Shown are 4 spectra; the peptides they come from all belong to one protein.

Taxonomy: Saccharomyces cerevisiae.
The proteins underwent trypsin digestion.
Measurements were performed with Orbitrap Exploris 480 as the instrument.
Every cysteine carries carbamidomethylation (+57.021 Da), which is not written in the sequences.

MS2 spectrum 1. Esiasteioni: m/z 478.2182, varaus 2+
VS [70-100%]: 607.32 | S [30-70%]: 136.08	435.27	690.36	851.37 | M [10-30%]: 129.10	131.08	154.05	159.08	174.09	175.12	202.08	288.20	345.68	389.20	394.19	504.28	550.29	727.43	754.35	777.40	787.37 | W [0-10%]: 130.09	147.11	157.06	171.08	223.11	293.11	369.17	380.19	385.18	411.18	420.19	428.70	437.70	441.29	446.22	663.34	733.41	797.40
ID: NSM(ox)GDFIR (prob. 99%)
Peak annotations:
m/z 174.09: a2
m/z 175.12: y1
m/z 202.08: b2
m/z 288.20: y2
m/z 369.17: y6-NH3(2+)
m/z 435.27: y3
m/z 446.22: p-CH4SO(2+)
m/z 550.29: y4
m/z 607.32: y5
m/z 690.36: y6-CH4SO
m/z 754.35: y6

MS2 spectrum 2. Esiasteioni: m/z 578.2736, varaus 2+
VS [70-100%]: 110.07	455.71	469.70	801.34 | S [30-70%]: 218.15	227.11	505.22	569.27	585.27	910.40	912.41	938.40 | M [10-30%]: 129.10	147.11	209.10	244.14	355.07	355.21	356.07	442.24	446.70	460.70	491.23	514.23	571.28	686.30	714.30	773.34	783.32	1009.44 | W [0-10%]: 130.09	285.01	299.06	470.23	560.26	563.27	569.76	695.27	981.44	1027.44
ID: SRPEDESHAK (prob. 99%)
Peak annotations:
m/z 110.07: imm(H)
m/z 129.10: y1-H2O
m/z 130.09: y1-NH3
m/z 147.11: y1
m/z 209.10: HA internal
m/z 218.15: y2
m/z 227.11: b2-NH3
m/z 244.14: b2
m/z 355.21: y3
m/z 442.24: y4
m/z 460.70: b8-H2O(2+)
m/z 469.70: b8(2+)
m/z 505.22: b9(2+)
m/z 569.27: p-H2O(2+)
m/z 569.76: p-NH3(2+)
m/z 571.28: y5
m/z 585.27: b5
m/z 686.30: y6
m/z 714.30: b6
m/z 773.34: a7
m/z 783.32: b7-H2O
m/z 801.34: b7
m/z 910.40: a8
m/z 912.41: y8
m/z 938.40: b8
m/z 981.44: a9
m/z 1009.44: b9

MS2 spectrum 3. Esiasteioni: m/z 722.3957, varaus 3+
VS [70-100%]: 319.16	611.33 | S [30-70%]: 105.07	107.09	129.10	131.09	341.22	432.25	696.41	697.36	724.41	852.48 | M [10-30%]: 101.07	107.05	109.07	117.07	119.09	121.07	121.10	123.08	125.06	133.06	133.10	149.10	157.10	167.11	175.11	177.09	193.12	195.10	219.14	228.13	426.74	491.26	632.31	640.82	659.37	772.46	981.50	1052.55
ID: RPSVGNIQEANNLLNIIKGN(deam) (prob. 95%)
Peak annotations:
m/z 101.07: imm(Q)
m/z 228.13: NI internal
m/z 319.16: y3
m/z 341.22: NLL internal
m/z 426.74: b8(2+)
m/z 432.25: y4
m/z 491.26: b9(2+)
m/z 611.33: b6
m/z 632.31: b12-NH3(2+)
m/z 640.82: b12(2+)
m/z 659.37: y6
m/z 696.41: a7
m/z 697.36: b13(2+)
m/z 724.41: b7
m/z 772.46: y7
m/z 852.48: b8
m/z 981.50: b9
m/z 1052.55: b10

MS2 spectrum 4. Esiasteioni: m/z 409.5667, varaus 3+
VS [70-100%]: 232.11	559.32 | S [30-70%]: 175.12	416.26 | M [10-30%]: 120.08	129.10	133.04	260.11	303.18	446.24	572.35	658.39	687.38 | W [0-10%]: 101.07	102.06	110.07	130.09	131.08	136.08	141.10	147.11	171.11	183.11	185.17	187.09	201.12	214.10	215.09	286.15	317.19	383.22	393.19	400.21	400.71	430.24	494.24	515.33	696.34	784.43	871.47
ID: LKNSPN(deam)GVIQR (prob. 99%)
Peak annotations:
m/z 101.07: imm(Q)
m/z 175.12: y1
m/z 286.15: y2-NH3
m/z 303.18: y2
m/z 416.26: y3
m/z 515.33: y4
m/z 572.35: y5
m/z 687.38: y6
m/z 784.43: y7
m/z 871.47: y8

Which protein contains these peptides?
Small ribosomal subunit protein bS1m (MRP51, Q02950).

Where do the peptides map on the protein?
SRPEDESHAK (112-121), LKNSPNGVIQR (214-224), NSMGDFIR (265-272), RPSVGNIQEANNLLNIIKGN (325-344).

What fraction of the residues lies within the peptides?
14% of the protein: 49 of 344 residues.